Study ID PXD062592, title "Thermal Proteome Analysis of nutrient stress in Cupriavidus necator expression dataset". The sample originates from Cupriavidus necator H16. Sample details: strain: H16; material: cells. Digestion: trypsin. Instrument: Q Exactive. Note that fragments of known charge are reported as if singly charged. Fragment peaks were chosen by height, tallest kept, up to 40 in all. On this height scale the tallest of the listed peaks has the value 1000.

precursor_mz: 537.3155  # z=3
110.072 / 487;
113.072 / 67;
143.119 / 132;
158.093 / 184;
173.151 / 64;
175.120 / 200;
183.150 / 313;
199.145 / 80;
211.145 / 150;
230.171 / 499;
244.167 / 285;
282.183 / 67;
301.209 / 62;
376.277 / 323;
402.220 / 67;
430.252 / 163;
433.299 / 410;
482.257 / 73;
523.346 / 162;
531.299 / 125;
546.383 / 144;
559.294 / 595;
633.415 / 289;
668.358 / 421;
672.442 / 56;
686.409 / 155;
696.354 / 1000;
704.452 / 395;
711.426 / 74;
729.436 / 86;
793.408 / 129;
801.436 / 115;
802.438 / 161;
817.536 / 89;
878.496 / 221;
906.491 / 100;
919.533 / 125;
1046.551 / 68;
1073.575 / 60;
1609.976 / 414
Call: [TMT6plex]-AEEHPLASLGK[TMT6plex] (99%)
Calculated mass: 1608.9241 Da | Error: +0.4 ppm | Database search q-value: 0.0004 | Source protein: 3-hydroxyisobutyryl-CoA hydrolase (H16_A2291, Q0K9D4) | Organism: Cupriavidus necator | Residues the ladder does not order: none
Peak labels:
ion	m/z
imm(H)	110.072
internal PL-CO	183.150
internal PL	211.145
intact tag	230.171
internal PLA	282.183
b1	301.209
y1	376.277
b2	430.252
y2	433.299
a3	531.299
y3	546.383
b3	559.294
y4	633.415
a4	668.358
b4	696.354
y5	704.452
b5	793.408
y6	817.536
a6	878.496
b6	906.491
b8-H2O	1046.551